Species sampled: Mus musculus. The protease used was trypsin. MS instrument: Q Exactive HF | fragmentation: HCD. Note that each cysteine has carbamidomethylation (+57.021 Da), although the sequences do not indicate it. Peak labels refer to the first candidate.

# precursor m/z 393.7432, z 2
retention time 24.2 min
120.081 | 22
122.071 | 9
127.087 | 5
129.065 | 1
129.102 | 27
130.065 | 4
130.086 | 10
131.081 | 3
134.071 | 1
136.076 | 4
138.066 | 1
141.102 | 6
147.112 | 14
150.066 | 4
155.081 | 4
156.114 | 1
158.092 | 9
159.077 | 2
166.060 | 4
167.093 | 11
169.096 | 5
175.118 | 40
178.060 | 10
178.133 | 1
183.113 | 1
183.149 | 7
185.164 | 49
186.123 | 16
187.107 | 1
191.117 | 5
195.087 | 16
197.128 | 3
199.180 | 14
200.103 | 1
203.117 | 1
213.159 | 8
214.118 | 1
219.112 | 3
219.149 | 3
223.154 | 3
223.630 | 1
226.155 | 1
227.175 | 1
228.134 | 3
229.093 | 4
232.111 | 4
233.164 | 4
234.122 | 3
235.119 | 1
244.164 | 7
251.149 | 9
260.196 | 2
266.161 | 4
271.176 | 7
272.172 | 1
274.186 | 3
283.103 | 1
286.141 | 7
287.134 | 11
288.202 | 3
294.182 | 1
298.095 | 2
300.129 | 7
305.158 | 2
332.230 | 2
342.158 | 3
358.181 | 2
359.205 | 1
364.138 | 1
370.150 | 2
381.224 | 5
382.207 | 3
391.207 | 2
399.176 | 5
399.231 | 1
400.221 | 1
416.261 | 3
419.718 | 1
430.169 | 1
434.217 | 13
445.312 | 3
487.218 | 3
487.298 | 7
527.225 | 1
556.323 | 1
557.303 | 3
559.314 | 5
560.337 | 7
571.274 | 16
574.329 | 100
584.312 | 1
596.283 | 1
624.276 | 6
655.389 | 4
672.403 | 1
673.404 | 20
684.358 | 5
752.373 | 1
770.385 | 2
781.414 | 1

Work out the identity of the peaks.
y1-NH3+ 158.092
y1+ 175.118
a2+ 185.164
b2+ 213.159
y2-NH3+ 271.176
int(SAQ) 287.134
y2+ 288.202
y3-NH3+ 399.231
int(SAQI) 400.221
y3+ 416.261
y4+ 487.298
y5-H2O+ 556.323
y5-NH3+ 557.303
y5+ 574.329
y6-H2O+ 655.389
y6+ 673.404

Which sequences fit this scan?
LVSAQIR
Conf.: 0.99
Other candidates: none in contention
Further peaks fit a co-eluting peptide: GHFGPIHCVR (3+, m/z 393.86): b2+ 195.087, y2+ 274.186, b3+ 342.158, b4+ 399.176, y3+ 434.217, y4+ 571.274, y5+ 684.358, y6+ 781.414